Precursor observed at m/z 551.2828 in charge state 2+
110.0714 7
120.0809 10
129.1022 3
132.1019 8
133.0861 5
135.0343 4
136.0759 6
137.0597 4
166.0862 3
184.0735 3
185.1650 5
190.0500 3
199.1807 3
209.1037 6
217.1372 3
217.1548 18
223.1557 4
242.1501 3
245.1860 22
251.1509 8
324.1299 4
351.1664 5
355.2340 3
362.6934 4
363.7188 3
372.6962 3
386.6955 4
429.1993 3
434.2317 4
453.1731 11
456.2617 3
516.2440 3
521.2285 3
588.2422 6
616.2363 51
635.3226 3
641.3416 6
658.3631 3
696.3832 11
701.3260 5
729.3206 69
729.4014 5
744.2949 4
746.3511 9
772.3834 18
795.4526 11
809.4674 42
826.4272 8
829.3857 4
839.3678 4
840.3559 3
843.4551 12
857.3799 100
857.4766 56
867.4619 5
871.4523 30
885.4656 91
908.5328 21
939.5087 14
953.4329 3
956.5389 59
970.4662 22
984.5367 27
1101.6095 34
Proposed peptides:
* AHDEYLQLL (0.99)
PTMs: none; Monoisotopic mass: 1100.5502 Da; Matched intensity: 37%; Organism: Homo sapiens; Order taken from the database: A1-H2
Annotated peaks: 857.3799 is b7, 729.3206 is b6, 616.2363 is b5, 245.1860 is y2, 970.4662 is b8, 453.1731 is b4, 132.1019 is y1, 110.0714 is imm(H), 588.2422 is a5, 209.1037 is b2, 136.0759 is imm(Y), 701.3260 is a6, 839.3678 is b7-H2O, 324.1299 is b3, 829.3857 is a7, 355.2340 is y3-H2O, 840.3559 is b7-NH3, 953.4329 is b8-NH3, 521.2285 is int. DEYL

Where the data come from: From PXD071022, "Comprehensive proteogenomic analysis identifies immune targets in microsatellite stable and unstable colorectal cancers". Species: Homo sapiens. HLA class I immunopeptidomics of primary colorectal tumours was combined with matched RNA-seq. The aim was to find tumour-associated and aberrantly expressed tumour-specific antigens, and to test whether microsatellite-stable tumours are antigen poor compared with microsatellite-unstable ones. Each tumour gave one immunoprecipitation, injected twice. Experimental condition: material: primary tumor tissue (colon); clinical group: colorectal adenocarcinoma; extract: HLA class I peptides (W6/32 immunoprecipitation). The workflow contained no protease digestion step. Acquisition instrument: Orbitrap Ascend.